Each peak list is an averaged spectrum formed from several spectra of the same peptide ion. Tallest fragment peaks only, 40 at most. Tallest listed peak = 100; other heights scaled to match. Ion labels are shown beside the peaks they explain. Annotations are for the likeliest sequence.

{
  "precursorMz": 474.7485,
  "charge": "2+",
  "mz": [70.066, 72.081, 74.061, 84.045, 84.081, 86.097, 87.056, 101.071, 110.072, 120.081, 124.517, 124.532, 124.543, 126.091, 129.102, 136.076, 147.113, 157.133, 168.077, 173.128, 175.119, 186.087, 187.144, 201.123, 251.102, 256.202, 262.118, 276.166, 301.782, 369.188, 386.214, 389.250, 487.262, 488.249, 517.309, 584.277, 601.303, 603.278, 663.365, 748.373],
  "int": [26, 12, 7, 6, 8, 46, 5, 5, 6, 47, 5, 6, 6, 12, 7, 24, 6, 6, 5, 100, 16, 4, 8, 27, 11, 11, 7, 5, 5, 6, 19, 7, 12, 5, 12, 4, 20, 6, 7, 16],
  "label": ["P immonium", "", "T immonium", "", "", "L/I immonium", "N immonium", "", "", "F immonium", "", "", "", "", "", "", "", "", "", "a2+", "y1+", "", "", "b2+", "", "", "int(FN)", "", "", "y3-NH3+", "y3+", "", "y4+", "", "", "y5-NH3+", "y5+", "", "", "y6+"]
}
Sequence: SLFNTPNR, 0.99
Mods: none; Molecular formula: C41H65N13O13; Monoisotopic mass: 947.4825 Da; Cleavages seen: 5 of 7; Residues the ladder does not order: S1-L2, P6-N7

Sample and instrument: Derived from Escherichia coli. Spectra were acquired by HCD fragmentation.